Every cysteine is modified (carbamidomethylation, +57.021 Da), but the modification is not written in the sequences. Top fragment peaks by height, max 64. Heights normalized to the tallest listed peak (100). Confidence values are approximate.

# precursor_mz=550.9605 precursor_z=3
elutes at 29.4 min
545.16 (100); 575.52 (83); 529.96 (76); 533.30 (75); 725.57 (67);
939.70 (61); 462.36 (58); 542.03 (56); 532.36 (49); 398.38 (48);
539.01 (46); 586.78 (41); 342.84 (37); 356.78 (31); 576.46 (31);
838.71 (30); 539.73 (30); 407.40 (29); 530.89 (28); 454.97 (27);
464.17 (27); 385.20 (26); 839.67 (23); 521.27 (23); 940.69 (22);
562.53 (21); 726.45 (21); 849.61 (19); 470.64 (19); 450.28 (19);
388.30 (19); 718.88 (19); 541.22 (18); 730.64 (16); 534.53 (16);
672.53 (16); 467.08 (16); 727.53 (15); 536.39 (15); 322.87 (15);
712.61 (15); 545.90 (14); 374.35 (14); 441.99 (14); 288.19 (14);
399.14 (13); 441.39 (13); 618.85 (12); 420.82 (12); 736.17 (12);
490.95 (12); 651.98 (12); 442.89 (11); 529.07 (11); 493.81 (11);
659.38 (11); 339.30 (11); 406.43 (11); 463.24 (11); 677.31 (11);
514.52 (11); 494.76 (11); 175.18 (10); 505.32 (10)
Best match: RAPHLHTLYNICR (prob. 99%)
Mods: only the fixed ones
Chemical formula: C72H115N25O18S
Precursor error: +1.5 ppm
Matched intensity: 45%
Bond coverage: 7 of 12
Source protein: Cyclin-G-associated kinase (GAK, O14976)
Position in protein: 478-490
Measured neutral mass: 1649.860 Da
Identified fragments: 175.18 y1, 562.53 y4, 725.57 y5, 838.71 y6, 939.70 y7, 470.64 y7++, 539.01 y8++, 462.36 b4, 575.52 b5, 356.78 b6++, 407.40 b7++, 464.17 b8++, 398.38 b7-H2O++, 454.97 b8-H2O++, 712.61 b6 or y11++, 545.16 prec-H2O+++, 463.24 b4 iso1, 576.46 b5 iso1, 726.45 y5 iso1, 940.69 y7 iso1

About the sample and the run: Biological source: Homo sapiens. Sample details: extract: FLAG immunoprecipitate. Digest: trypsin. The mass spectrometer was LTQ Orbitrap XL. MS2 resolution: low (0.5 m/z tolerance).